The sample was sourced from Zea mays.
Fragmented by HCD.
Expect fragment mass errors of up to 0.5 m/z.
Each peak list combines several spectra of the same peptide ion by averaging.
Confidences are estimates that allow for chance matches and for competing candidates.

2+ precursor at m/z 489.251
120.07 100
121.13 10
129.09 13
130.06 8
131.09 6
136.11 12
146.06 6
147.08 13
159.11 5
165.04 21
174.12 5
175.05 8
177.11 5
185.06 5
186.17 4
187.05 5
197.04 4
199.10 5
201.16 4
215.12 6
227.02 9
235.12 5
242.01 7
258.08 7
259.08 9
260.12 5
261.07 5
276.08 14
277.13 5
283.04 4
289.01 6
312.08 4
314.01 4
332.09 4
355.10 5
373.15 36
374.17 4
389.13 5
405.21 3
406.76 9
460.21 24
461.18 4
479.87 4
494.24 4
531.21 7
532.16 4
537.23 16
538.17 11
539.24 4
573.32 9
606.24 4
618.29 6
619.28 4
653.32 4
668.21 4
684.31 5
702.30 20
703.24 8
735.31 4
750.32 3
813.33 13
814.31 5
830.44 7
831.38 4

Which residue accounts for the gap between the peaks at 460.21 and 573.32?
Observed difference: 113.11. Matching residue: leucine or isoleucine (L/I). Residue mass: 113.08.

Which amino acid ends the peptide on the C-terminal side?
The residue is lysine (K).

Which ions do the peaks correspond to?
y1 +K: 147.08
y3 +PE: 373.15
y4 +S: 460.21
y5 +L: 573.32
y7 +QE: 830.44
b3 +FQE: 405.21
b7: 831.38
y1-H2O: 129.09
y7-H2O^2: 406.76
b2-NH3 or y2-NH3: 259.08
y2 or b2: 276.08
y6 or b6: 702.30
b7-H2O or y7-NH3: 813.33
y3 M+1: 374.17
y4 M+1: 461.18

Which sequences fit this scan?
* FQELSPEK, probability 99%

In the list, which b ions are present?
b3 and b7.

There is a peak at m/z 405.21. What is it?
The peak at m/z 405.21 is assigned to b3, which represents the first 3 residues (FQE), charge 1+.

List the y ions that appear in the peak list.
y1, y3, y4, y5 and y7.